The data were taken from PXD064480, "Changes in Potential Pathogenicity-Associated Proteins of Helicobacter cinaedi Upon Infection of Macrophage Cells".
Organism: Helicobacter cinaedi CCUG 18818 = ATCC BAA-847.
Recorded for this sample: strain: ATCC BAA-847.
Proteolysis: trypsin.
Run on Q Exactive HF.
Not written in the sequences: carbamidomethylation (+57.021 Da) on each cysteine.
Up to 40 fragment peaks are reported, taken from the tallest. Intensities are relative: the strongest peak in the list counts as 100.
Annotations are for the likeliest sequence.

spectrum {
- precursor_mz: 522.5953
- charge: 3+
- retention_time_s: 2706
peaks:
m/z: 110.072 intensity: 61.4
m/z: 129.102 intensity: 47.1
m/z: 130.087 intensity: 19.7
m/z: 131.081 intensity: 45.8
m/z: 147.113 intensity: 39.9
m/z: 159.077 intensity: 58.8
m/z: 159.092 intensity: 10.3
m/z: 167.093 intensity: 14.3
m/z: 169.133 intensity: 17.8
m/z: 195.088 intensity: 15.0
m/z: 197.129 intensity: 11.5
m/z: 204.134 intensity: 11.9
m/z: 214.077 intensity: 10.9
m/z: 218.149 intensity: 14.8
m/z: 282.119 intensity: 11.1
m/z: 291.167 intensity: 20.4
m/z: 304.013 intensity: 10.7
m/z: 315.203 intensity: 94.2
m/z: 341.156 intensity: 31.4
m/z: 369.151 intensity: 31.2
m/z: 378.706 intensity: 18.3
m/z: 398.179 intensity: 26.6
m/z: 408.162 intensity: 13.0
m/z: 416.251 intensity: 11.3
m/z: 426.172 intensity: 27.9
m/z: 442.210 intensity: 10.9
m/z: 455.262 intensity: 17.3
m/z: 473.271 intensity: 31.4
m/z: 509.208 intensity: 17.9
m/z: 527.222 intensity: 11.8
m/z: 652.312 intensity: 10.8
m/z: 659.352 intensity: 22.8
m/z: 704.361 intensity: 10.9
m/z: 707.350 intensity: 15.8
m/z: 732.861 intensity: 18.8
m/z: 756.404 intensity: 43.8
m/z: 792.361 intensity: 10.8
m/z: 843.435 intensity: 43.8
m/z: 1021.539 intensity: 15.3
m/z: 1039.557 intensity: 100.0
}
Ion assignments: y1 +K 147.113, y2 +A 218.149, y3 +P 315.203, y4 +T 416.251, y5 +G 473.271, y6 +W 659.352, y7 +P 756.404, y7^2 378.706, y8 +S 843.435, y10 +PV 1039.557, y14^2 704.361, y15^2 +G 732.861, b2 +TG 159.077, b6 527.222, y1-H2O 129.102, y1-NH3 130.087, y5-H2O 455.262, y10-H2O 1021.539, b6-H2O 509.208, b9-H2O 792.361, a2 131.081, int GH-CO 167.093, int PV-CO 169.133, int GH 195.088, int PV 197.129, int SGH 282.119, int SSGH 369.151, int PWGT 442.210, imm H 110.072, imm W 159.092
Top hit: TGSSGHPVSPWGTPAK [0.99]
PTMs: none
Calculated mass: 1564.7634 Da
Precursor error: +0.4 ppm
Intensity explained: 83%
Backbone bonds with an ion: 11 of 15
Residues whose order the peaks leave open: S3-H6, P7-V8